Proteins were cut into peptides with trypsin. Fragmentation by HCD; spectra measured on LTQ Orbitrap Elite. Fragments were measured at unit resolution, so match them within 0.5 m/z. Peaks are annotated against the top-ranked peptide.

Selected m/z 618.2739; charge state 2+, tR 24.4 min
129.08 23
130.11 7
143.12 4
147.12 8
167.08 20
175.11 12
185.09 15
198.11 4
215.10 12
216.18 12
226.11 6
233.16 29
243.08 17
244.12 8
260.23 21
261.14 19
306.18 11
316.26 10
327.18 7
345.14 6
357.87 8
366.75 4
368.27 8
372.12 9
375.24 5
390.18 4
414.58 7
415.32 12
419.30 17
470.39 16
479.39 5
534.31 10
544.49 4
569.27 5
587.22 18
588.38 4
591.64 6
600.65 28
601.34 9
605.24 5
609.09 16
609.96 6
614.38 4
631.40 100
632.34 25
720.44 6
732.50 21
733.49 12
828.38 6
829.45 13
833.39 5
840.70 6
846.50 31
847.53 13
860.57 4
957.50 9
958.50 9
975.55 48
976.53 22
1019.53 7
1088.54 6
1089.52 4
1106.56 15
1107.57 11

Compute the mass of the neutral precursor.
1234.533 Da; that is (m/z − 1.00728) times 2.

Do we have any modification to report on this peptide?
No, nothing to report.

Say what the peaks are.
631.40 y5, 975.55 y8, 846.50 y7, 233.16 a2, 632.34 y5 isotope, 976.53 y8 isotope, 732.50 y6, 261.14 b2, 587.22 b5-H2O, 243.08 b2-H2O, 419.30 y3, 1106.56 y9, 829.45 y7-NH3, 847.53 y7 isotope, 175.11 y1, 733.49 y6 isotope, 1107.57 y9 isotope, 306.18 y2, 534.31 y4, 316.26 y5++, 372.12 b3-H2O, 958.50 y8-NH3, 957.50 y8-H2O, 357.87 y6-H2O++, 828.38 y7-H2O, 1088.54 y9-H2O, 605.24 b5, 366.75 y6++, 390.18 b3, 614.38 y5-NH3

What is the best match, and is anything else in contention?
{"EMENTPDLMR": "99%"}

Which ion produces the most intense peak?
Ion y5 is the peak at m/z 631.40: the last 5 residues (PDLMR), charge 1+.